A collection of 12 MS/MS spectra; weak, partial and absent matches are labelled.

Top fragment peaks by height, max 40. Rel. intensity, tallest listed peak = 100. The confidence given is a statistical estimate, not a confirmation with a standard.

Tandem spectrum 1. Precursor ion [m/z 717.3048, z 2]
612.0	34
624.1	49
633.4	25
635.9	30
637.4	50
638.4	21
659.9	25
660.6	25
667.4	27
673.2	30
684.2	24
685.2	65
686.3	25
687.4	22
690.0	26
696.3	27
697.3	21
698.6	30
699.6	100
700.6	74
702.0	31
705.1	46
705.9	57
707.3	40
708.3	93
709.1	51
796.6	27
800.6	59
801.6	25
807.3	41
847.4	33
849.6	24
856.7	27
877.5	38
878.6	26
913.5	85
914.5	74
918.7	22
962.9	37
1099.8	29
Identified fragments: none
Suggested sequence: unidentified
Observed mass: 1432.595 Da

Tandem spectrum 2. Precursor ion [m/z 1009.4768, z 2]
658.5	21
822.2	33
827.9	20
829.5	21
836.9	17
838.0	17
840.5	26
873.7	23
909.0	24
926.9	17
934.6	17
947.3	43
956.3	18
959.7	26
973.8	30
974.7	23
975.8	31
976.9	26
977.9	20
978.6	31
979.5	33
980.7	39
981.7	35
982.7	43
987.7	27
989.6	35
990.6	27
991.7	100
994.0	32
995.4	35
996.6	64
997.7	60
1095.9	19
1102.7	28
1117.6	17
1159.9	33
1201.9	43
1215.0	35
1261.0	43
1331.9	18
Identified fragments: 1201.9 [y(11)] | 989.6 [y(9)] | 1102.7 [y(10)] | 990.6 [y(9) 13C] | 658.5 [y(6)] | 829.5 [y(15)^2]
Suggested sequence: GESSEDVIVLDSEPPTSEK
Match confidence: 45%
Observed mass: 2016.939 Da

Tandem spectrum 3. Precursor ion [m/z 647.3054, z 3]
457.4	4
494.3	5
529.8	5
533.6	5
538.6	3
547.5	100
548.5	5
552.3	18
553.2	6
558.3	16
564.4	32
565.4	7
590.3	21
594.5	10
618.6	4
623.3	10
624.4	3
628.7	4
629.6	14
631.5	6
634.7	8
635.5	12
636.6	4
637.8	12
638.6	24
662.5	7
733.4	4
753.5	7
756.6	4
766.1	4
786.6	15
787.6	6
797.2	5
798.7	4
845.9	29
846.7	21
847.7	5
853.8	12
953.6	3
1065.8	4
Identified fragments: 853.8 [y(15)^2 or b(15)^2] | 594.5 [b(10)^2] | 753.5 [y(7)] | 529.8 [b(9)^2] | 494.3 [b(8)^2] | 953.6 [y(9)]
Suggested sequence: SFLFHHFAAEGGNYQSK
Match confidence: 35%
Observed mass: 1938.894 Da

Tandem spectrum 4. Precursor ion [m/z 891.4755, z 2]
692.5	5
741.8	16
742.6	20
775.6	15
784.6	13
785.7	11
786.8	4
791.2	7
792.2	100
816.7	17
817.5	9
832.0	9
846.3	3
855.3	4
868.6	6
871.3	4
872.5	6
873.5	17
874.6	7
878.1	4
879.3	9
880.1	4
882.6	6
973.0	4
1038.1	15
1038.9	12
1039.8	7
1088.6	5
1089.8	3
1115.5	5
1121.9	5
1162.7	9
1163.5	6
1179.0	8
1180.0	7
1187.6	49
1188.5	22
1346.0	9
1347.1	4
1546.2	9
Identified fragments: 1162.7 [b(11)-H2O] | 1346.0 [y(12)] | 1546.2 [y(14)] | 882.6 [prec-H2O^2] | 1347.1 [y(12) 13C]
Suggested sequence: HVEAPLSGFLELDNLK
Match confidence: 50%
Observed mass: 1780.936 Da

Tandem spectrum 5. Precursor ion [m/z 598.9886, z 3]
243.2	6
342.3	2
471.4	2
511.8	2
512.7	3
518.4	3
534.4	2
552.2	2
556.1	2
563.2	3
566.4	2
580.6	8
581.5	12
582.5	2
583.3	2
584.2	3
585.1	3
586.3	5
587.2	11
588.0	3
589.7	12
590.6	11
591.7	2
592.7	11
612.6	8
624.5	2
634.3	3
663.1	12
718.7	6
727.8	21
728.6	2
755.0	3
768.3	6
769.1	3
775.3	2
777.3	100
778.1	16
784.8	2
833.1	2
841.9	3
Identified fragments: 777.3 [y(14)^2] | 727.8 [y(13)^2] | 663.1 [y(12)^2] | 612.6 [y(11)^2] | 243.2 [b(2)] | 471.4 [b(4)] | 342.3 [b(3)]
Suggested sequence: LEVETPFGPMHLPISK
Match confidence: 35%
Observed mass: 1793.944 Da

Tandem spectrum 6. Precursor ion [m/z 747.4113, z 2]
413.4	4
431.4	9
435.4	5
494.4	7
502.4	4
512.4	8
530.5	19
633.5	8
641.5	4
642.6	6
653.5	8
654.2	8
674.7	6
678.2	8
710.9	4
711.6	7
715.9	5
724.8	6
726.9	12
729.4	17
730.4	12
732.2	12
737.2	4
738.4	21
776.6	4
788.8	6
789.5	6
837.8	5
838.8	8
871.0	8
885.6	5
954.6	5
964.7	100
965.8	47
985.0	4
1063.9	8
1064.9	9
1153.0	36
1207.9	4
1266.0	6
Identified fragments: 964.7 [y(7)] | 965.8 [y(7) 13C] | 738.4 [prec-H2O^2] | 530.5 [b(5)] | 431.4 [b(4)] | 1063.9 [y(8)] | 653.5 [y(10)^2] | 512.4 [b(5)-H2O] | 435.4 [y(3)] | 413.4 [b(4)-H2O] | 502.4 [a(5)]
Suggested sequence: STLEVPVFWFIR
Match confidence: 55%
Observed mass: 1492.808 Da

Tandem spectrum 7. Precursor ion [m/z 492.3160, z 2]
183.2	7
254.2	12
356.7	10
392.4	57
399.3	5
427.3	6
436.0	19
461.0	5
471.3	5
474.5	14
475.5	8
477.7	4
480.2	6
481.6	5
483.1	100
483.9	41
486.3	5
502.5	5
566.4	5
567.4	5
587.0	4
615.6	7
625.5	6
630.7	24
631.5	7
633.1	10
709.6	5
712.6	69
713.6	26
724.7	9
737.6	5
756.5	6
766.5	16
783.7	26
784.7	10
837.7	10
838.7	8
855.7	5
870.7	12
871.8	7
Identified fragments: 483.1 [prec-H2O^2] | 712.6 [y(7)] | 392.4 [y(8)^2] | 783.7 [y(8)] | 713.6 [y(7) 13C] | 436.0 [y(9)^2] | 870.7 [y(9)] | 254.2 [b(3)-H2O] | 837.7 [b(9)] | 784.7 [y(8) 13C] | 871.8 [y(9) 13C] | 183.2 [b(2)-H2O] | 615.6 [y(6)] | 709.6 [b(8)] | 502.5 [y(5)]
Suggested sequence: LSAPLGGLKK
Match confidence: 98%
Observed mass: 982.617 Da | Residues the ladder does not order: G6-L8

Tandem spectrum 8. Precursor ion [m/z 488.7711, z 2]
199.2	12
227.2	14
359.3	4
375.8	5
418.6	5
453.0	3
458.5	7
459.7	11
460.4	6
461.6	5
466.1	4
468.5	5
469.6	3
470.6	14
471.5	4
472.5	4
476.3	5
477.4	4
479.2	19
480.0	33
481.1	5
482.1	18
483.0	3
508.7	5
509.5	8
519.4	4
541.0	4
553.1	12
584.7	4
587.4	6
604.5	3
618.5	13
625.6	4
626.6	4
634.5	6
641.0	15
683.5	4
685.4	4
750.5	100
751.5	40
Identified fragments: 750.5 [y(6)] | 751.5 [y(6) 13C] | 480.0 [prec-H2O^2] | 227.2 [b(2)] | 618.5 [b(5)] | 199.2 [a(2)] | 587.4 [y(5)] | 375.8 [y(6)^2] | 359.3 [y(3)] | 519.4 [b(4)]
Suggested sequence: LLYEVPDK
Match confidence: 70%
Observed mass: 975.528 Da

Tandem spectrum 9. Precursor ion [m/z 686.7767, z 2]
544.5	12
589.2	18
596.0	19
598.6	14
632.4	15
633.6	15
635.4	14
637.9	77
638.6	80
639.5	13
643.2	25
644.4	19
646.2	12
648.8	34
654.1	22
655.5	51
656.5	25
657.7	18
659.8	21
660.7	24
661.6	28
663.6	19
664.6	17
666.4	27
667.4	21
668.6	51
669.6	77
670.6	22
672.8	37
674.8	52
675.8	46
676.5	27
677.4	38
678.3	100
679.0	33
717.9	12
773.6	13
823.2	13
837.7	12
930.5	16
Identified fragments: none
Suggested sequence: unassigned
Observed mass: 1371.539 Da

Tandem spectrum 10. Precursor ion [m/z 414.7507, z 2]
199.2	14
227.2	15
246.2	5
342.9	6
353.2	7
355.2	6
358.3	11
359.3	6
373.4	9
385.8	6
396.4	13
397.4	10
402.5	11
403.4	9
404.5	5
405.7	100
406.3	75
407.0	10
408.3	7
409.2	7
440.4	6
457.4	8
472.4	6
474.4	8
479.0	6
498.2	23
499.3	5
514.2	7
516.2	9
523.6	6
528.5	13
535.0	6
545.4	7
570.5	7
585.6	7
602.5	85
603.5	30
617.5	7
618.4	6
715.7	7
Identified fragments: 405.7 [prec-H2O^2] | 602.5 [y(6)] | 603.5 [y(6) 13C] | 227.2 [b(2)] | 199.2 [a(2)] | 528.5 [y(5)-NH3] | 358.3 [y(7)^2] | 474.4 [y(4)] | 457.4 [y(4)-NH3] | 715.7 [y(7)] | 545.4 [y(5)]
Suggested sequence: LIGAALDR
Match confidence: 85%
Observed mass: 827.487 Da | Residues the ladder does not order: A5-R8

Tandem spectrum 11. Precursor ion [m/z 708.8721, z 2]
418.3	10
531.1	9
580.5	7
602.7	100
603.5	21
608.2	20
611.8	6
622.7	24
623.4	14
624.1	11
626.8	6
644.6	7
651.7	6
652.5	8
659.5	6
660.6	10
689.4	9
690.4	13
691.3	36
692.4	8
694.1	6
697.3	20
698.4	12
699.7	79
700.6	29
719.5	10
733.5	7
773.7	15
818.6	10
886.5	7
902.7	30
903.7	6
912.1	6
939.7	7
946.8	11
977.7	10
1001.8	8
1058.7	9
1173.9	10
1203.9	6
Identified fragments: none
Suggested sequence: not identified
Observed mass: 1415.730 Da

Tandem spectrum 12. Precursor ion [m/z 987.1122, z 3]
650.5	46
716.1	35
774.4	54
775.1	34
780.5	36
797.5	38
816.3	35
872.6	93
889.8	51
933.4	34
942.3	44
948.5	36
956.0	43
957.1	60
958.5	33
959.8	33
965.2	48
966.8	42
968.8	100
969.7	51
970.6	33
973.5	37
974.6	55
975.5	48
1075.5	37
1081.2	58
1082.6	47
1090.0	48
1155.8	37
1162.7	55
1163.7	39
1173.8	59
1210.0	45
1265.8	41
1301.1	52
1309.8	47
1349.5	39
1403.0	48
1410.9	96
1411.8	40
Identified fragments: none
Suggested sequence: no peptide assigned
Observed mass: 2958.315 Da

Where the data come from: Sample organism: Selaginella moellendorffii. The peptides come from proteins digested with trypsin. Instrument = Orbitrap Fusion Lumos. Expect fragment mass errors of up to 0.5 m/z.